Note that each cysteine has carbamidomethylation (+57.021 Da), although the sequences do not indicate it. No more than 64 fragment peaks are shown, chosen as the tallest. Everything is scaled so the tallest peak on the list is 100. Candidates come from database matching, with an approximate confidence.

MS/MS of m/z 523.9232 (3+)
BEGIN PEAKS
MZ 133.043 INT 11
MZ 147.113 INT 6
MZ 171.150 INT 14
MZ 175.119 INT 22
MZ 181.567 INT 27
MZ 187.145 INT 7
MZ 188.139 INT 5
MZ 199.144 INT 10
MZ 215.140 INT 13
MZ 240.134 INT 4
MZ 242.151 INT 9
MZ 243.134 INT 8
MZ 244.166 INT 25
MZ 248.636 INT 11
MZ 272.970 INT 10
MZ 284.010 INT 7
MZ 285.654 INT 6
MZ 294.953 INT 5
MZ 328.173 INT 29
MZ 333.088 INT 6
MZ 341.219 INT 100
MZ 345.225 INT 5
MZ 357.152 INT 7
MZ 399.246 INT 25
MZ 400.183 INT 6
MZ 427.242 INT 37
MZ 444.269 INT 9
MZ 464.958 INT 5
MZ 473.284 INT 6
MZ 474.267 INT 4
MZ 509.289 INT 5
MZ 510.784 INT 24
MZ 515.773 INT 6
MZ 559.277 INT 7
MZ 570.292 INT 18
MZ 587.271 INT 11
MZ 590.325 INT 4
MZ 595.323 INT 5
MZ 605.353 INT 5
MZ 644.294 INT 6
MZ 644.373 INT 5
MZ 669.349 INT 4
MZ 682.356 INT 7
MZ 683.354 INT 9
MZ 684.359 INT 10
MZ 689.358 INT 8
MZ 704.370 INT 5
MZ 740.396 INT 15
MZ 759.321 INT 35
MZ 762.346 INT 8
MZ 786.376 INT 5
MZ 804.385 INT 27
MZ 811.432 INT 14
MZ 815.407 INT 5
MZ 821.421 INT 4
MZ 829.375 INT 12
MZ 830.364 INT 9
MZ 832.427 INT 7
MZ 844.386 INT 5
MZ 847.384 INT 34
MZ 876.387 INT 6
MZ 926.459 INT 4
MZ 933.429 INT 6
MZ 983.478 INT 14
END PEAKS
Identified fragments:
- 147.113: y1 +K
- 244.166: y2 +P
- 341.219: y3 +P
- 570.292: y5 +ND
- 740.396: y6 +K(ac)
- 811.432: y7 +A
- 926.459: y8 +D
- 983.478: y9 +G
- 328.173: b3 +RGN
- 427.242: b4 +V
- 587.271: b5 +C
- 644.294: b6 +G
- 759.321: b7 +D
- 830.364: b8 +A
- 399.246: a4
- 559.277: a5
- 242.151: internal AK(ac)
- 333.088: internal CGD
- 400.183: internal K(ac)ND
- 133.043: Imm-C(cam)
Best candidate: RGNVCGDAK(ac)NDPPK
Conf.: 0.99
Elemental formula: C63H104N22O23S
Precursor mass error: +7.1 ppm
Cleavages seen: 10 of 13
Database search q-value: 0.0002
Source protein: Elongation factor 1-alpha (TEF1, P02994)
Species: Saccharomyces cerevisiae
Observed mass: 1568.748 Da
Order not shown by the fragments: R1-N3, N10-D11

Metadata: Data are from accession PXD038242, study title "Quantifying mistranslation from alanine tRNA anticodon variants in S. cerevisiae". organism=Saccharomyces cerevisiae. Sample conditions: material: cells; medium: medium lacking leucine and uracil. Protease used: trypsin. How were the spectra acquired? On Orbitrap Eclipse, using HCD.